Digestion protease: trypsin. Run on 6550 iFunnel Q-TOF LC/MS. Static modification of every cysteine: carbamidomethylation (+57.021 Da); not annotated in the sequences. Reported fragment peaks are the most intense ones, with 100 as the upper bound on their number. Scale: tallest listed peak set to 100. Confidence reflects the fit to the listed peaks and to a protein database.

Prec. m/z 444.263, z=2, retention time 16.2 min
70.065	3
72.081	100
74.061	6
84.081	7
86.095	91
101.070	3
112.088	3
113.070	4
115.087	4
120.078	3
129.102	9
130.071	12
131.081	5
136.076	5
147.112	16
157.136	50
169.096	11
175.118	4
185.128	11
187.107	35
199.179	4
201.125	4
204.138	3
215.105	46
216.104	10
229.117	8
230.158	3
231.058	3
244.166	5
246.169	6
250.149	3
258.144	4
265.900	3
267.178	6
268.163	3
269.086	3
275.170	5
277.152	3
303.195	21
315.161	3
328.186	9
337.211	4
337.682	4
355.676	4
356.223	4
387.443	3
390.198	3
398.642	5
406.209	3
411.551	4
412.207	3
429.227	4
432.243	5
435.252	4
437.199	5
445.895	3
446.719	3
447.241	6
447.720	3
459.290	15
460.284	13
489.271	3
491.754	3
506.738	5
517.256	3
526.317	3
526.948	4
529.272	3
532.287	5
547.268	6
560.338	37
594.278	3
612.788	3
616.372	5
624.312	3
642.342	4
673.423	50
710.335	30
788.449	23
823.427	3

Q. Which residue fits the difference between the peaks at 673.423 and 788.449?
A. They sit 115.026 apart, and that matches aspartate (D) (residue mass 115.027).

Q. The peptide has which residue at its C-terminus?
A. The residue is lysine (K).

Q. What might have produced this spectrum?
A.
- VDITGVGVK (firm, 99%)

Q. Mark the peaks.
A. imm. V at 72.081, imm. T at 74.061, imm. K-NH3 at 84.081, imm. L/I at 86.095, y1-H2O at 129.102, y1 at 147.112, a2 at 187.107, internal DI-CO at 201.125, b2 at 215.105, internal DI at 229.117, internal TGV at 258.144, b3 at 328.186, y7++ at 337.211, prec-H2O++ at 435.252, y5 at 459.290, y6 at 560.338, b7 at 642.342, y7 at 673.423, y8 at 788.449

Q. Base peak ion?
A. At m/z 72.081 the ion is imm. V, which denotes the immonium ion of valine.

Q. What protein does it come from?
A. Sodium-extruding oxaloacetate decarboxylase subunit alpha (oadA, A0ABR6V6G1), residues 484 to 492.